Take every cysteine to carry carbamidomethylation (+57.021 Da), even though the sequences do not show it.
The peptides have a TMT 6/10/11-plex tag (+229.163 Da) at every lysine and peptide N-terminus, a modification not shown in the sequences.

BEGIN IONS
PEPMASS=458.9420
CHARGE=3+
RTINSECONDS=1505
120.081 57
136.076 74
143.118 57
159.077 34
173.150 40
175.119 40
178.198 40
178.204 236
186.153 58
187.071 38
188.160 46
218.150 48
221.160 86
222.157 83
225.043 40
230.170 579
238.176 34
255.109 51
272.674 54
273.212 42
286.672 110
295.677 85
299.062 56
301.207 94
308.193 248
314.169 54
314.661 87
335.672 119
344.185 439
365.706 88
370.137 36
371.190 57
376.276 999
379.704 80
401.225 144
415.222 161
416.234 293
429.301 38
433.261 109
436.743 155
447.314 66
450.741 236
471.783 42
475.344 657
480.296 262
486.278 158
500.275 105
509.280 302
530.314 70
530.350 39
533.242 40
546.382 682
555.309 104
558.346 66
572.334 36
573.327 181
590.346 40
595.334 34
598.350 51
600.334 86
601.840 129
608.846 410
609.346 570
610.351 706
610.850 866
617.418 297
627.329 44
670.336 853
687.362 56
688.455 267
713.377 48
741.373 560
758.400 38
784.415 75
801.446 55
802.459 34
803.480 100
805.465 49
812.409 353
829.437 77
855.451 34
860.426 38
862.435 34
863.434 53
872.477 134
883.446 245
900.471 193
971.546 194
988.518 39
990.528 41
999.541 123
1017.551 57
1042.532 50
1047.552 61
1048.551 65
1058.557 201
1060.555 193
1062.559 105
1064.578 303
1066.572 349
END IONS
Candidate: ADRDAAAVK
ID confidence: almost certain
Mods: only the fixed ones
Theoretical neutral mass: 1373.8033 Da
Error: +0.7 ppm
Explained intensity: 53%
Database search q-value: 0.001
From protein: Eukaryotic translation initiation factor 5B (Eif5b, Q05D44)
Taxon: Mus musculus
Marked peaks: {"y1": 376.276, "b4-NH3": 670.336, "y3": 546.382, "y2": 475.344, "whole tag": 230.170, "b5-NH3": 741.373, "b4²⁺": 344.185, "b6-NH3": 812.409, "y4": 617.418, "b2": 416.234, "y5": 688.455, "y7²⁺": 480.296, "b7-NH3": 883.446, "b7²⁺": 450.741, "a8": 971.546, "b7": 900.471, "b6²⁺": 415.222, "a7": 872.477, "b8": 999.541, "b4-NH3²⁺": 335.672, "b3²⁺": 286.672, "b8²⁺": 500.275, "b3-NH3": 555.309, "y6": 803.480, "b1": 301.207, "b5²⁺": 379.704, "b6": 829.437, "b5-NH3²⁺": 371.190, "b4": 687.362, "a6": 801.446, "a1": 273.212, "y7-NH3²⁺": 471.783, "b5": 758.400, "int DA": 187.071, "b3": 572.334, "y2²⁺": 238.176, "int DA-CO": 159.077}

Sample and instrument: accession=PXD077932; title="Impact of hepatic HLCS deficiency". organism=Mus musculus. Experimental condition: run type: fraction series; material: liver; genotype: Hlcs floxed; time: 24 h fasted; tmt mix: eGFP-injected control and iCre-injected Hlcs liver knockout; fraction: 17. The proteins were cleaved with trypsin. Instrument: Orbitrap Fusion Lumos (fragmentation by HCD).